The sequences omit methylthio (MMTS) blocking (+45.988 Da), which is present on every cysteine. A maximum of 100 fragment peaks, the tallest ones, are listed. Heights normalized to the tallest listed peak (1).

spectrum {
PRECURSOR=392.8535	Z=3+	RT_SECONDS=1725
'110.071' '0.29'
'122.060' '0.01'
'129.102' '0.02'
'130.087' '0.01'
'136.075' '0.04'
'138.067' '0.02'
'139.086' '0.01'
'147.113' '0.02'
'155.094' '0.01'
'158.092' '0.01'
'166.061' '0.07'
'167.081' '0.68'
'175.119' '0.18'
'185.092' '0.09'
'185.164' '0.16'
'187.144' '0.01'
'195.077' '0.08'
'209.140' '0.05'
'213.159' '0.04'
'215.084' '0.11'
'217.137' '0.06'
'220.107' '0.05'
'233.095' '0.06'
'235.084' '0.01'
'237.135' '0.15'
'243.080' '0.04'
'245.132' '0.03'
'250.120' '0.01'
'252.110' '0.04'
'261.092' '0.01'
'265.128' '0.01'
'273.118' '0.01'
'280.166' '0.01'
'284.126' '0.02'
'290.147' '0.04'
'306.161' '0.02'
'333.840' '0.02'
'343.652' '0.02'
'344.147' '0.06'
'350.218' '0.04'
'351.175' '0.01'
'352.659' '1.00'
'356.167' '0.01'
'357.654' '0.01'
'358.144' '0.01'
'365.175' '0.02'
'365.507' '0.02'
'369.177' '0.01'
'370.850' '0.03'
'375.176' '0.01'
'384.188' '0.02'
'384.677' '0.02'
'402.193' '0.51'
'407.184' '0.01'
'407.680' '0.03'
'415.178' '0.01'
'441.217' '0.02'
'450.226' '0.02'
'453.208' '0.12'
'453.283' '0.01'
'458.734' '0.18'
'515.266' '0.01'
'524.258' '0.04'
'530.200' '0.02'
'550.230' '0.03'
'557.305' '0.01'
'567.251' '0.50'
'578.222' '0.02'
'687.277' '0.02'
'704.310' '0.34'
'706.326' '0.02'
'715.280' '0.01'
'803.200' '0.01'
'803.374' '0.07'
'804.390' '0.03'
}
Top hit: EMIVHNYDR
Estimated confidence: 99%
Mods: none | Calculated monoisotopic mass: 1175.5393 Da | Intensity explained: 73% | Bonds covered: 8 of 8 | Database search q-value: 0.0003 | From protein: Microsomal triglyceride transfer protein large subunit (Mttp, D4A1W8) | Location: 599-607 | Precursor neutral mass: 1175.539 Da
Peak labels: 110.071 immonium H, 136.075 immonium Y, 158.092 y1-NH3+, 175.119 y1+, 185.164 internal-IV-CO, 209.140 internal-VH-CO, 213.159 internal-IV, 217.137 internal-MI-CO, 233.095 a2+, 237.135 internal-VH, 243.080 b2-H2O+, 245.132 internal-MI, 252.110 internal-HN, 261.092 b2+, 273.118 y2-NH3+, 284.126 y4++, 290.147 y2+, 306.161 y7+++, 343.652 y5-H2O++, 344.147 y5-NH3++, 350.218 internal-IVH, 351.175 internal-VHN, 352.659 y5++, 356.167 b3-H2O+, 402.193 y6++, 450.226 y7-NH3++, 453.208 y3+, 458.734 y7++, 524.258 y8++, 530.200 internal-HNYD, 550.230 y4-NH3+, 567.251 y4+, 687.277 y5-NH3+, 704.310 y5+, 706.326 b6-H2O+, 803.374 y6+

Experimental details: Sample origin: Rattus norvegicus. The sample: strain: BXH6 recombinant inbred; material: liver; genotype: wild type. Protease: trypsin. Instrument: Orbitrap Exploris 480; fragmentation: HCD.